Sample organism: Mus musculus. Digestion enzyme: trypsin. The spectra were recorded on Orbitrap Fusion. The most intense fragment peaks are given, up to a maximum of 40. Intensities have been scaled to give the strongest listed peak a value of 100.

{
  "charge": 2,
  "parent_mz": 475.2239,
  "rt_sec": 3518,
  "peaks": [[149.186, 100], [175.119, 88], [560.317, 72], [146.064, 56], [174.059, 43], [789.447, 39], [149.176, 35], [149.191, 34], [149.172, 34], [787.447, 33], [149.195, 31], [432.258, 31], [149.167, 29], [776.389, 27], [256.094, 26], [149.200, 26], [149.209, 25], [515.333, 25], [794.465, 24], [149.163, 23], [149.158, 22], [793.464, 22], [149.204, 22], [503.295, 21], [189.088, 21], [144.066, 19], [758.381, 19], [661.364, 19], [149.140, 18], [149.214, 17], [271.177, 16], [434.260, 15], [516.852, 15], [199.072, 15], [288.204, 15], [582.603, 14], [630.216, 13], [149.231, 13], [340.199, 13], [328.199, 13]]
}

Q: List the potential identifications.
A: [Acetyl]-MDTGAGSIR
Est. probability: 99%
Not ruled out: none

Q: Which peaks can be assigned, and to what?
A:
y1	175.12
y2	288.20
y4	432.26
y5	503.30
y6	560.32
y7	661.36
y8	776.39
b1	174.06
y2-NH3	271.18
y8-H2O	758.38
a1	146.06

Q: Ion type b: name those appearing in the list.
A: b1.

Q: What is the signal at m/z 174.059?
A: Peak m/z 174.059 -> b1: the first residue (M), charge 1+.